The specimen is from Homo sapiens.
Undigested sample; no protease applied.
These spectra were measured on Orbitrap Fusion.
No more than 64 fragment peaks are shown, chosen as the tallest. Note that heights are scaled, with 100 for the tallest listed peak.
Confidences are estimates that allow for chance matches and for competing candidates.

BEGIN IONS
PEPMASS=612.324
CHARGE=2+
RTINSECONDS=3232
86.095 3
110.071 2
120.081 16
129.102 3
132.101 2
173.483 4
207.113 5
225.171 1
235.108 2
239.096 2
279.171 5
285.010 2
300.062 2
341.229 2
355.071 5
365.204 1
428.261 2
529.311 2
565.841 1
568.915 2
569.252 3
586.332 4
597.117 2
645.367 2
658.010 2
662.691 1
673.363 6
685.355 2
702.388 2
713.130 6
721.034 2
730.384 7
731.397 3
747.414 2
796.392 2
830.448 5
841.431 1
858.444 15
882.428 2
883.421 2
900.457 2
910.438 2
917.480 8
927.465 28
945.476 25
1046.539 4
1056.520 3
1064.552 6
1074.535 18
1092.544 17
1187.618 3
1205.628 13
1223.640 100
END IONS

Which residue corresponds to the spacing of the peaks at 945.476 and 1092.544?
The step is 147.068; phenylalanine (F) has residue mass 147.068 and matches it.

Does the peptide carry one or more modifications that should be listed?
No.

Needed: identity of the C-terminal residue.
Leucine or isoleucine, i.e. L/I.

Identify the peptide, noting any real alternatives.
RLASTGSGQSFL
How sure: very strong
Competing matches: nothing close

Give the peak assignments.
86.095 immonium L/I | 120.081 immonium F | 132.101 y1 | 207.113 int(SF-CO) | 235.108 int(SF) | 279.171 y2 | 341.229 b3 | 428.261 b4 | 529.311 b5 | 586.332 b6 | 645.367 a7 | 673.363 b7 | 702.388 a8 | 730.384 b8 | 796.392 y8 | 830.448 a9 | 858.444 b9 | 883.421 y9 | 917.480 a10 | 927.465 b10-H2O | 945.476 b10 | 1064.552 a11 | 1074.535 b11-H2O | 1092.544 b11 | 1223.640 precursor

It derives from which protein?
Protein Hook homolog 3 (HOOK3, Q86VS8), residues 684 to 695.

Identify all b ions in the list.
b3, b4, b5, b6, b7, b8, b9, b10 and b11.

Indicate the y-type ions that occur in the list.
y1, y2, y8 and y9.